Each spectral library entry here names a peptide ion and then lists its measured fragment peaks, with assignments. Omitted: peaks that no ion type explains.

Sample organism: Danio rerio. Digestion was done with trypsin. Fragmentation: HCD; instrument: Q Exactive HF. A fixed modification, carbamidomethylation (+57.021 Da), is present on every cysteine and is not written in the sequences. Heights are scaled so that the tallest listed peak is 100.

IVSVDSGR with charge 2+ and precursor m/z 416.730
175.119 13 y1
185.165 49 a2
213.160 15 b2
319.170 22 y3
434.198 6 y4
533.266 12 y5
620.300 100 y6
719.368 11 y7
P(correct): 99%

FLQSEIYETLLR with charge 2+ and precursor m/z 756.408
233.165 56 a2
389.216 16 b3
502.333 20 y4
617.329 48 y10-H2O 2+
794.438 84 y6
907.520 56 y7
1036.563 34 y8
1123.595 100 y9
1251.645 48 y10
P(correct): 99%